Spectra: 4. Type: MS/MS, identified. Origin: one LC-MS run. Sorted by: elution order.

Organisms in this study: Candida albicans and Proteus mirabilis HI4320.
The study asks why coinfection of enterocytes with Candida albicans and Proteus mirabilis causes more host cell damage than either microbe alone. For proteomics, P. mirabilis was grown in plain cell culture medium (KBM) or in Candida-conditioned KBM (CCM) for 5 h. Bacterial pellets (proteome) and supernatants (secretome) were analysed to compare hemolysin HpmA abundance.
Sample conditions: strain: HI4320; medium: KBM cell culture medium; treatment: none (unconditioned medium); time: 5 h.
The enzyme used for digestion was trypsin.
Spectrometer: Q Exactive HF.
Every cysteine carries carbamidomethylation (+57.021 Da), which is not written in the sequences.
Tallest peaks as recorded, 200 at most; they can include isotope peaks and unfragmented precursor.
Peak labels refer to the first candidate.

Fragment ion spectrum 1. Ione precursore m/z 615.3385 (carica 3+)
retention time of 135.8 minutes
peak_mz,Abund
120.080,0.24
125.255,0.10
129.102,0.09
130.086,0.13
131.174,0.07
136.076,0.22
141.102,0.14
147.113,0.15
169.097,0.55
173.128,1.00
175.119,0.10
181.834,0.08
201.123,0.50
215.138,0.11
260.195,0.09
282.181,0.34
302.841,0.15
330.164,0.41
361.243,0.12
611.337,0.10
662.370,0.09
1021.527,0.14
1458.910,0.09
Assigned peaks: 147.113 is y1 +K, 260.195 is y2 +I, 361.243 is y3 +T, 662.370 is y6 +ATE, 201.123 is b2 +SL, 330.164 is b3 +E, 611.337 is b6 +IPA, 129.102 is y1-H2O, 130.086 is y1-NH3, 173.128 is a2, 141.102 is internal PA-CO, 169.097 is internal PA, 215.138 is internal TI, 282.181 is internal IPA
Leading candidate: SLEIPAIVGTSNATETIK - fairly high, 90%
Elemental formula: C80H138N20O29 | Source protein: Phosphoenolpyruvate-protein phosphotransferase (ptsI, B4EZR7)

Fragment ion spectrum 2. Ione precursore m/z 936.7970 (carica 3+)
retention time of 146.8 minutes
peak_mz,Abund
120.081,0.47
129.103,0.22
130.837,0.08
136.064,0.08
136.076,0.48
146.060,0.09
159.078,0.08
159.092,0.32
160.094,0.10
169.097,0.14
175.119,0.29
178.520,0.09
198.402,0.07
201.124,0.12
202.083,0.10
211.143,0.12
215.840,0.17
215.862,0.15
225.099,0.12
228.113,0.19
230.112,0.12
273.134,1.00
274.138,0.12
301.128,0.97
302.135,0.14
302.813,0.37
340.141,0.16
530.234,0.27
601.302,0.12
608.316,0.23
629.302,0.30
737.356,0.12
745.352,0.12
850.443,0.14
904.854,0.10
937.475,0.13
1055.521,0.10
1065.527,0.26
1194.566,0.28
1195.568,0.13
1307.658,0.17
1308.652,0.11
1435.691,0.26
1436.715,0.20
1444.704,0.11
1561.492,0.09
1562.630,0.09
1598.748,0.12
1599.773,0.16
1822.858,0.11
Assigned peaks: 175.119 is y1 +R, 608.316 is y5, 737.356 is y6 +E, 850.443 is y7 +I, 1065.527 is y9 +SQ, 1194.566 is y10 +E, 1307.658 is y11 +I, 1435.691 is y12 +Q, 1598.748 is y13 +Y, 1822.858 is y15 +SH, 301.128 is b2 +HY, 530.234 is b5 +TGA, 629.302 is b6 +V, 1055.521 is b10-H2O, 273.134 is a2, 211.143 is internal PL, 225.099 is internal SH, 230.112 is internal TGA, 120.081 is imm(F), 136.076 is imm(Y), 274.138 is a2 iso1, 302.135 is b2 iso1, 1195.568 is y10 iso1, 1308.652 is y11 iso1
Leading candidate: HYTGAVPLFSHYQIESQIESAFQR - high, 99%
Elemental formula: C128H186N34O38 | Source protein: Ribonuclease E (rne, B4ETC0)

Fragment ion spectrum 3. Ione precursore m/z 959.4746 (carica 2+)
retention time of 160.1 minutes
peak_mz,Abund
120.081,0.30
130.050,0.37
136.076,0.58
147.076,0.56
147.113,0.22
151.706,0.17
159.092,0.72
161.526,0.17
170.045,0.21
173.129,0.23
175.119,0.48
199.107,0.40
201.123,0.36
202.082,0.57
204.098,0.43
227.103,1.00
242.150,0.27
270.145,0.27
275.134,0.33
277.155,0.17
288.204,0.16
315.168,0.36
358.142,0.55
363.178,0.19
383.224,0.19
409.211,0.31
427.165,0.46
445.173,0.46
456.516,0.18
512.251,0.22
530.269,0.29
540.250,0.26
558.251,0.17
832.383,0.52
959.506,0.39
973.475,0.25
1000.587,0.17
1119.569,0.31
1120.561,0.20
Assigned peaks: 147.076 is y1 +Q, 204.098 is y2 +G, 275.134 is y3 +A, 832.383 is y8, 202.082 is b2 +SN, 315.168 is b3 +I, 973.475 is b9, 130.050 is y1-NH3, 242.150 is internal IAG, 358.142 is internal PEM, 445.173 is internal PEMS
Leading candidate: SNIQCGSLLLPEMSIAGQ - fairly high, 90%
Elemental formula: C80H136N22O28S2 | Source protein: Metalloprotease PmbA (tldE, B4EX41)

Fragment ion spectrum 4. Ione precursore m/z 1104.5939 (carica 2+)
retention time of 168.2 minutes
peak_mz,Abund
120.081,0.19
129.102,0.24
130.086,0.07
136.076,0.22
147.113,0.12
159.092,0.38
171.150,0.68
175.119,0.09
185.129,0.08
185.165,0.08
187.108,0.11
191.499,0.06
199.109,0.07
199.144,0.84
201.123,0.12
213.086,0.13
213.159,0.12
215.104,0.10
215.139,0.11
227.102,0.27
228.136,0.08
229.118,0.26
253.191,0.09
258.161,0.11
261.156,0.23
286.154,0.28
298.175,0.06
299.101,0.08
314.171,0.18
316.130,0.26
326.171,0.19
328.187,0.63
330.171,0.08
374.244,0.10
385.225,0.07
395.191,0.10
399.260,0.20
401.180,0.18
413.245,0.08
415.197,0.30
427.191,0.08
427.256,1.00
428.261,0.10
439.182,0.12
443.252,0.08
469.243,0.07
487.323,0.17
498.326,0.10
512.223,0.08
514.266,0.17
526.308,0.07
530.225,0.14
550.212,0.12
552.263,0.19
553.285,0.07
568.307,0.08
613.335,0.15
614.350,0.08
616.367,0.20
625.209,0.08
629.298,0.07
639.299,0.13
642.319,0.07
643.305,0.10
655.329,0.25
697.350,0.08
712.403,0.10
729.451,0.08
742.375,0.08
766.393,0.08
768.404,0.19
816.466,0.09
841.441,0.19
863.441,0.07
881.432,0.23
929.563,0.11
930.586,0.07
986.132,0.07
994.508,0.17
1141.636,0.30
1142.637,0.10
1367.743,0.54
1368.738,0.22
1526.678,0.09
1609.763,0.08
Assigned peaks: 147.113 is y1 +K, 261.156 is y2 +N, 374.244 is y3 +L, 487.323 is y4 +L, 616.367 is y5 +E, 729.451 is y6 +L, 929.563 is y8 +LS, 1141.636 is y10 +PD, 1367.743 is y12 +PE, 199.144 is b2 +VV, 427.256 is b4 +LD, 712.403 is b6 +VW, 841.441 is b7 +E, 129.102 is y1-H2O, 130.086 is y1-NH3, 171.150 is a2, 399.260 is a4, 326.171 is internal PDL, 328.187 is internal VLD, 401.180 is internal DVW, 415.197 is internal VWE, 439.182 is internal PEPD, 443.252 is internal LSLE, 514.266 is internal LDVW, 530.225 is internal DVWE, 552.263 is internal PEPDL, 639.299 is internal PEPDLS, 655.329 is internal PDLSLE, 159.092 is imm(W), 428.261 is b4 iso1, 1142.637 is y10 iso1, 1368.738 is y12 iso1
Leading candidate: VVLDVWEPEPDLSLELLNK - high, 98%
Elemental formula: C102H162N22O32 | Source protein: Erythronate-4-phosphate dehydrogenase (pdxB, B4EZF9)